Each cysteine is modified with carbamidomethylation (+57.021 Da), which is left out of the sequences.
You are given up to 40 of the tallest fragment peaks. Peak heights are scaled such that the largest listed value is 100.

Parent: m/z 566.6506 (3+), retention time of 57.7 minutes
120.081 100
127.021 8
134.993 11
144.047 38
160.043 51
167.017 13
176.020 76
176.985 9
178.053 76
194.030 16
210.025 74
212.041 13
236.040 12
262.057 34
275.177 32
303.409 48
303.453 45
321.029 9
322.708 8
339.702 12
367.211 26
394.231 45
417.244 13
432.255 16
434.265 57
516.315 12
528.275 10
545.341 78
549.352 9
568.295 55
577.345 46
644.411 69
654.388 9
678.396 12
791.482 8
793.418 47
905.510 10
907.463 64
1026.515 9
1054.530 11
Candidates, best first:
1. [Gln->pyro-Glu]-QRVPITDNFVIERK (confidence 99%)
Modified residues: cyclisation to pyroglutamate on the N-terminus
Molecular formula: C76H124N22O22
Error: +2.3 ppm
Intensity explained: 44%
Bond coverage: 8 of 13
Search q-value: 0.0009
Protein match: Large ribosomal subunit protein uL30 (Dvir\GJ17944, B4M9C2)
Position in protein: 168-181
Neutral mass: 1696.930 Da
Order taken from the database: Q1-V3, P4-I5, E12-K14
Interpreted peaks: 120.081: Imm-F; 545.341: y4; 644.411: y5; 907.463: b8; 568.295: b10-H2O++; 793.418: b7; 577.345: b5; 367.211: b3; 432.255: y3; 678.396: b6; 339.702: b6++; 1054.530: b9; 905.510: y7; 549.352: a5; 791.482: y6; 322.708: y5++

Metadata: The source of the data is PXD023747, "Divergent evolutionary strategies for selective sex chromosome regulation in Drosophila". The sample analysed here came from Drosophila virilis. Protein digestion was performed with trypsin. Fragmentation: HCD; instrument: Q Exactive HF.